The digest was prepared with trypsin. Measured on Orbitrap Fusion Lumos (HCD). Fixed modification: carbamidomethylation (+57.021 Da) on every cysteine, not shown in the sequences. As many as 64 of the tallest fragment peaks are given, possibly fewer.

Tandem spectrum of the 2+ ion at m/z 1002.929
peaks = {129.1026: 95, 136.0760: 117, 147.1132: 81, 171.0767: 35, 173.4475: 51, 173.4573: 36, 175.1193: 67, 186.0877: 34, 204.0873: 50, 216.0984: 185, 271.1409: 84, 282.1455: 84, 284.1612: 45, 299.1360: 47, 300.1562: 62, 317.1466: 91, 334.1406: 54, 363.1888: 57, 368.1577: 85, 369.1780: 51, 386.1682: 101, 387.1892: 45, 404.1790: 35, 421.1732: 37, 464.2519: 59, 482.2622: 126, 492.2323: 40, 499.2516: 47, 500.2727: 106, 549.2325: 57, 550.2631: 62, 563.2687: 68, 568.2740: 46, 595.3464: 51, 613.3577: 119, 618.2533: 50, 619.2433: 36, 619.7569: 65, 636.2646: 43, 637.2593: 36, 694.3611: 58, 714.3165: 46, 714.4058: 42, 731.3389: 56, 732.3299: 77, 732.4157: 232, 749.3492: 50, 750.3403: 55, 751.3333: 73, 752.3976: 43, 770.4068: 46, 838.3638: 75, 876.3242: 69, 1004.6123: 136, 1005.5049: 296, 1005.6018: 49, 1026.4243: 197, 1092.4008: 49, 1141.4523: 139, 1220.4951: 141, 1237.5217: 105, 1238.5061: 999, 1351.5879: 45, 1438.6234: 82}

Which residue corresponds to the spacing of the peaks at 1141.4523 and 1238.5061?
A gap of 97.0538 fits proline (P), residue mass 97.0528.

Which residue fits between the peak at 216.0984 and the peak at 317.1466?
Observed difference: 101.0482. Matching residue: threonine (T). Residue mass: 101.0477.

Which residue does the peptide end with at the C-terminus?
Lysine (K)

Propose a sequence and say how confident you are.
#1 TNTSYSLPN[Deamidated]GMSGMAESEK	99%

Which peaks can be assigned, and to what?
129.1026 y1-H2O, 136.0760 imm(Y), 147.1132 y1, 216.0984 b2, 299.1360 b3-H2O, 317.1466 b3, 363.1888 y3, 386.1682 b4-H2O, 404.1790 b4, 492.2323 y4, 549.2325 b5-H2O, 563.2687 y5, 619.7569 y12^2, 636.2646 b6-H2O, 749.3492 b7-H2O, 751.3333 y7, 838.3638 y8, 1026.4243 y10, 1141.4523 y11, 1220.4951 y12-H2O, 1238.5061 y12, 1351.5879 y13, 1438.6234 y14

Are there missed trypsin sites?
There are none.